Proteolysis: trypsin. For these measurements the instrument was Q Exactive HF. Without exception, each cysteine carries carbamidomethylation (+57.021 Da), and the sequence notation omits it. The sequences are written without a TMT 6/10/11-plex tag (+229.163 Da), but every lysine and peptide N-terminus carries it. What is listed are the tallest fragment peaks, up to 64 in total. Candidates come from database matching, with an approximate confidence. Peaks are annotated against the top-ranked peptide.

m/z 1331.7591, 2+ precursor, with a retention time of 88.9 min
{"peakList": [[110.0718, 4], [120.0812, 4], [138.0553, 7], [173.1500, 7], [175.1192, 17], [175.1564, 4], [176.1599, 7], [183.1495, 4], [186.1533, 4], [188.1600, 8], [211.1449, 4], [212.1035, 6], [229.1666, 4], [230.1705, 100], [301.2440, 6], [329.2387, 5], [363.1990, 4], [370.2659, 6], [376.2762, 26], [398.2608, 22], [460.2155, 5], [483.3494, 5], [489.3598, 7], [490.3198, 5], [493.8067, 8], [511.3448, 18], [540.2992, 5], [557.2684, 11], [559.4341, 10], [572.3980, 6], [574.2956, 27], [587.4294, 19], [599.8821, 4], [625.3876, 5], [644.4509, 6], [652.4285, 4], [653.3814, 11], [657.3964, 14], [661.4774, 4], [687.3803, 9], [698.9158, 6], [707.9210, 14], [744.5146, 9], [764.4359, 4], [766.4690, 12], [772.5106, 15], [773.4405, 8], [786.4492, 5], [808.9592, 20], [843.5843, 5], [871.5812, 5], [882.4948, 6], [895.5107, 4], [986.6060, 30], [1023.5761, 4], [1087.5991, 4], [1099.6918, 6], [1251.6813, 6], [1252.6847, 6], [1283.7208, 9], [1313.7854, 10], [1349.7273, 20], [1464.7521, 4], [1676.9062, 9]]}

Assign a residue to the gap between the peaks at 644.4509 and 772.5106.
The gap comes to 128.0597. The residue that fits is glutamine (Q), residue mass 128.0586.

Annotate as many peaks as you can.
120.0812 -> Imm-F | 175.1192 -> y1 | 183.1495 -> int(IP-CO) | 211.1449 -> int(IP) | 212.1035 -> int(PN) | 230.1705 -> cleaved tag | 363.1990 -> y3 | 460.2155 -> y4-NH3 | 557.2684 -> y5-NH3 | 559.4341 -> a1 | 574.2956 -> y5 | 587.4294 -> b1 | 644.4509 -> b2 | 687.3803 -> y6 | 744.5146 -> a3 | 764.4359 -> b10-H2O 2+ | 772.5106 -> b3 | 773.4405 -> b10 2+ | 786.4492 -> y7 | 808.9592 -> b11 2+ | 843.5843 -> a4 | 871.5812 -> b4 | 882.4948 -> b12 2+ | 986.6060 -> b5 | 1099.6918 -> b6 | 1313.7854 -> b8 | 1349.7273 -> y12 | 1464.7521 -> y13 | 1676.9062 -> y15

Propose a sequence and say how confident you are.
KGQVDLVDTMAFLVIPNSTR (very strong)

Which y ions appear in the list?
y1, y3, y5, y6, y7, y12, y13 and y15.

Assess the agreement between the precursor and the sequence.
Expected m/z 1331.7538; deviation +4.0 ppm.